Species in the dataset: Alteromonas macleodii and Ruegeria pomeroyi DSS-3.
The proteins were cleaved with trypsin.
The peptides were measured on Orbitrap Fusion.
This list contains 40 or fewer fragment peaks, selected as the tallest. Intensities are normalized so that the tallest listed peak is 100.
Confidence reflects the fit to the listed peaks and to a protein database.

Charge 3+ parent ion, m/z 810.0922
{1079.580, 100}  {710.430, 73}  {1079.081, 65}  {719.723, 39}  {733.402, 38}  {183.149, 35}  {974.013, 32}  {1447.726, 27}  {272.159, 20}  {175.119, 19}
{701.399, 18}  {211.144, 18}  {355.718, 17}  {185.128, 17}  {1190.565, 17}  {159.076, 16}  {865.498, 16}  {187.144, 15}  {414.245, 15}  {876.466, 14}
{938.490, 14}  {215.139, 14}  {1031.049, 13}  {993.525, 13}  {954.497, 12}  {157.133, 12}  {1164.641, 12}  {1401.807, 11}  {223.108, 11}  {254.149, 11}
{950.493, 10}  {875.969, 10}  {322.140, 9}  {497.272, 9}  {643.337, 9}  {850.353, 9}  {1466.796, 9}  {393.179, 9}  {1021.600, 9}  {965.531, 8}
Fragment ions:
- y21²⁺+i, 1079.580
- y21²⁺, 1079.081
- y14²⁺, 733.402
- b3, 272.159
- y14-CH4SO²⁺, 701.399
- b2, 185.128
- y8, 865.498
- y17²⁺+i, 876.466
- a2, 157.133
- y14-CH4SO, 1401.807
- b3-H2O, 254.149
- y17²⁺, 875.969
- internal ASY, 322.140
- internal ASYA, 393.179
- y10, 1021.600
Putative IDs:
* IASYATAGLDPSIM(+15.99)GVGPIHASRK [0.90]
PTMs: oxidation on M14; Elemental formula: C106H174N30O33S; Calculated monoisotopic mass: 2427.2580 Da; Precursor error: -1.3 ppm; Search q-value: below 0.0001; Observed mass: 2427.255 Da; Order not shown by the fragments: I1-A2, Y4-A7, G8-D10, P11-M14, G15-V16, G17-K24